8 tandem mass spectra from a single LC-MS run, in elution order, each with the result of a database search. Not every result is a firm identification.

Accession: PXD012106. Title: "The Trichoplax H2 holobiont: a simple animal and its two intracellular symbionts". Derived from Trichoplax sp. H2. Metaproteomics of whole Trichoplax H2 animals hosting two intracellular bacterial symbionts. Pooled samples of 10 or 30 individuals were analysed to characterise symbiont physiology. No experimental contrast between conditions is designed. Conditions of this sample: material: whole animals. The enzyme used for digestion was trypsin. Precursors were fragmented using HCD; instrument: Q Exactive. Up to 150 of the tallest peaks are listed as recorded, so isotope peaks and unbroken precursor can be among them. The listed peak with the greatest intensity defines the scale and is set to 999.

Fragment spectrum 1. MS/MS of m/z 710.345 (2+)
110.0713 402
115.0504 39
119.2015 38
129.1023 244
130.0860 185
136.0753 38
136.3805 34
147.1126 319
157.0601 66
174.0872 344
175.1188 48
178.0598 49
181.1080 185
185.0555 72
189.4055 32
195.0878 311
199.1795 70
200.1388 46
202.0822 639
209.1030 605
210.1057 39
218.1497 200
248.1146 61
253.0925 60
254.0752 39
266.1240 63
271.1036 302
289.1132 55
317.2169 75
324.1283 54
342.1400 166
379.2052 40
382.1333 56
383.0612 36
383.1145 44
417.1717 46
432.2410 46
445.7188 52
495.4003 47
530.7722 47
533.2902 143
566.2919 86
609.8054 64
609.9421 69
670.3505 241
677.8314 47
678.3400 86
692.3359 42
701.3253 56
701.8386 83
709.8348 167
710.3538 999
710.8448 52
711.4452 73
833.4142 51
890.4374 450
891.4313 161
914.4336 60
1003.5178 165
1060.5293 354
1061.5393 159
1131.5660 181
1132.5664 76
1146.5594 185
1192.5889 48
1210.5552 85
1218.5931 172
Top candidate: unidentified

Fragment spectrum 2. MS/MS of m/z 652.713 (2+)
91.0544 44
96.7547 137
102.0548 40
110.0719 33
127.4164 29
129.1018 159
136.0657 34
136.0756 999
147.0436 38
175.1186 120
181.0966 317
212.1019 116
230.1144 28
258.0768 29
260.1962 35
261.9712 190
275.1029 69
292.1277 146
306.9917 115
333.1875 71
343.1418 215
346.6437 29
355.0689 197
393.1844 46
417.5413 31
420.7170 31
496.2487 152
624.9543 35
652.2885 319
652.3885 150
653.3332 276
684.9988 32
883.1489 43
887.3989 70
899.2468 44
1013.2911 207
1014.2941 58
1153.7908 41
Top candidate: unidentified

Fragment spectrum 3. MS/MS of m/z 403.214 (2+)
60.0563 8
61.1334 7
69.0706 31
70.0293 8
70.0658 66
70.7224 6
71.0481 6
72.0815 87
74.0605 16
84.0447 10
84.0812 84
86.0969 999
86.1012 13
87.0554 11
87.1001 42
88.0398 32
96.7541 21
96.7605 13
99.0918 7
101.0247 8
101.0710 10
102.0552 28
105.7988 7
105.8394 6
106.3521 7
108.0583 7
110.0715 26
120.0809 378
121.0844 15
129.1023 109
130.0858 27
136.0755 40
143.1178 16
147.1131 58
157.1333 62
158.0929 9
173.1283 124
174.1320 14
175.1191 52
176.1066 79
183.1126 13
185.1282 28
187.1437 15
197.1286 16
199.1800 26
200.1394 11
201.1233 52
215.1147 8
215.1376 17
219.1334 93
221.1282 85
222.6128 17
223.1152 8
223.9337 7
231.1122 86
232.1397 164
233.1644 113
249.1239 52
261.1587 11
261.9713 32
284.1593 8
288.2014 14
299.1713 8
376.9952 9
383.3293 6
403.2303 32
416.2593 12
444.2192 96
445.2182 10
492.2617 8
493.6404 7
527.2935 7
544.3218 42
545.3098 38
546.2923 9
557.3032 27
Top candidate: no reliable match

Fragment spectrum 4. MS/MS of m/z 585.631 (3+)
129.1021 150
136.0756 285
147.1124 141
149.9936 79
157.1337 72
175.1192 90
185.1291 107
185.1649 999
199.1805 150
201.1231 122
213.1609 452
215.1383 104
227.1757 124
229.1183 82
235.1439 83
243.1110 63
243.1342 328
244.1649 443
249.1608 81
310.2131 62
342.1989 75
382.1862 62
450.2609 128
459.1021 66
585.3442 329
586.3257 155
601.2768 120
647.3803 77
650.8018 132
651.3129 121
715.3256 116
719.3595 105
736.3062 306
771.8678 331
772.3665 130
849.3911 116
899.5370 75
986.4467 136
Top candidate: no peptide assigned

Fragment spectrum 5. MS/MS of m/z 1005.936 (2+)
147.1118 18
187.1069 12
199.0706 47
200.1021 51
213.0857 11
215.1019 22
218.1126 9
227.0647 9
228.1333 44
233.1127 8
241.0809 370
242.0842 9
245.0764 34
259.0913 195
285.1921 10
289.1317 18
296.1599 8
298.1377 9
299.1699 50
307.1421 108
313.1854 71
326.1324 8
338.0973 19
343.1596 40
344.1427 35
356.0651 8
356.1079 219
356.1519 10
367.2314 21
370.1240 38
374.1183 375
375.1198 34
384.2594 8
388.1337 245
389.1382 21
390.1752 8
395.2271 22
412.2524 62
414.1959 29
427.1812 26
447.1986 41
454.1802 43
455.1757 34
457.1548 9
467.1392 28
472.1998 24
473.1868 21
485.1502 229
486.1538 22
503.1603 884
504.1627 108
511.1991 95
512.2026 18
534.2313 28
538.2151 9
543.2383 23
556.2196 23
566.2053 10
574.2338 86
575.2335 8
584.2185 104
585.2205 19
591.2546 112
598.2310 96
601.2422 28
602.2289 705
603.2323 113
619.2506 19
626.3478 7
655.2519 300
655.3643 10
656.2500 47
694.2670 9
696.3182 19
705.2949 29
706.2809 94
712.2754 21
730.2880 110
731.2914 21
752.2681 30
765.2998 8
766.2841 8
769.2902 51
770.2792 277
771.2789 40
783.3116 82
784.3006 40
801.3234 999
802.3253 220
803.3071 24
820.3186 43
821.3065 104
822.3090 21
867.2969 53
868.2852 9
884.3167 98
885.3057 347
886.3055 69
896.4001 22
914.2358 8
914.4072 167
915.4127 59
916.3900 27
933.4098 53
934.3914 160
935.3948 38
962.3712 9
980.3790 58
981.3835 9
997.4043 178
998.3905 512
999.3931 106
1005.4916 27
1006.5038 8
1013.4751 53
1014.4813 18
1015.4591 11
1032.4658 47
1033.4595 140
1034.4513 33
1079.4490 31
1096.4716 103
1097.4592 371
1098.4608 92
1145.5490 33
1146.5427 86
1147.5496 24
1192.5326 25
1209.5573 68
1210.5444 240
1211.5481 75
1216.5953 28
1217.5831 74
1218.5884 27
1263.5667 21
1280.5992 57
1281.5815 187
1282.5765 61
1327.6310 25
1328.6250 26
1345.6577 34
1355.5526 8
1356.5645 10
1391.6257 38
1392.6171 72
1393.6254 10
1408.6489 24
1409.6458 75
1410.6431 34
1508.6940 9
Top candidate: no peptide assigned

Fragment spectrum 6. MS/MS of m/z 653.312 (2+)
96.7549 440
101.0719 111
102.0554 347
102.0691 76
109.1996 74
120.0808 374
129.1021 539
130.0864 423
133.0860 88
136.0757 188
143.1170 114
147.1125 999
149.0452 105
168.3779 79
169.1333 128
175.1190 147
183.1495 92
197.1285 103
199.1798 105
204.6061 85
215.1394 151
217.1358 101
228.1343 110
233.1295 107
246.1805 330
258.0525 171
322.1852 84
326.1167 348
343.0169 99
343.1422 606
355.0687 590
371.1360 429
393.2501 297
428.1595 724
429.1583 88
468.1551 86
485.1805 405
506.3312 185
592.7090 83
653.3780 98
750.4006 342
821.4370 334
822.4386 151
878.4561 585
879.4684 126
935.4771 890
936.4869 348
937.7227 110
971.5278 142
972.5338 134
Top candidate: no reliable match

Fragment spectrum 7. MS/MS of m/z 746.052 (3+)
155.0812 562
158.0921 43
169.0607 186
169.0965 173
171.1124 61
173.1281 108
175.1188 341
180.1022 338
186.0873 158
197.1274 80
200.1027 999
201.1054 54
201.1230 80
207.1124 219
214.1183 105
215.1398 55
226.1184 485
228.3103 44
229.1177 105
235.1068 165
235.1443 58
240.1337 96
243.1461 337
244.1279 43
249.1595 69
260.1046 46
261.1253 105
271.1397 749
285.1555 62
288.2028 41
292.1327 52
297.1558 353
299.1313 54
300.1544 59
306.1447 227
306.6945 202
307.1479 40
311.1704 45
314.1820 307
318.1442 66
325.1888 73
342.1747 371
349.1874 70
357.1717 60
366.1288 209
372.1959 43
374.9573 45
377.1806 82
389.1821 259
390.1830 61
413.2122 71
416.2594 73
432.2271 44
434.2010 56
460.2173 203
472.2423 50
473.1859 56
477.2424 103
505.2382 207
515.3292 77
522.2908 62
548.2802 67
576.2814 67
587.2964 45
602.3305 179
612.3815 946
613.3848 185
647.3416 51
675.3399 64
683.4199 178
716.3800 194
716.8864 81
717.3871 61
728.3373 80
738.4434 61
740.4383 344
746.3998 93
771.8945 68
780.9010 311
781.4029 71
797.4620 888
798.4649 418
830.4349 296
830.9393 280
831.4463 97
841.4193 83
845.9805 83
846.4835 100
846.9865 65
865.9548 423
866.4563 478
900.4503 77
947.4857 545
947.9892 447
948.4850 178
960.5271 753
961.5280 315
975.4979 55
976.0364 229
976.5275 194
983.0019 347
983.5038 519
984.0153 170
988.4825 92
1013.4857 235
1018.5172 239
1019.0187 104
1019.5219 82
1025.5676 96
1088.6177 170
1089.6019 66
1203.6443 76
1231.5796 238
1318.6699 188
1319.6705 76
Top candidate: unknown

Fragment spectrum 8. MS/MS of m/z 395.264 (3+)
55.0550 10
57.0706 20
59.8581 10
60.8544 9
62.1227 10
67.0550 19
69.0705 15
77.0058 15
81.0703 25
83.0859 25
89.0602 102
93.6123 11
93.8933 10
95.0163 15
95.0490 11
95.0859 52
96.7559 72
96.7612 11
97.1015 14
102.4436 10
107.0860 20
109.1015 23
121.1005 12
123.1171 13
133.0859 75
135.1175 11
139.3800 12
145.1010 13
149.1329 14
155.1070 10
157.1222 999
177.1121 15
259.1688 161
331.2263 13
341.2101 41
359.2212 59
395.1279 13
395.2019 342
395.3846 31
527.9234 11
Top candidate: LSKPKLIKEK, probability 30%
Labelled peaks: 259.17 y4(2+)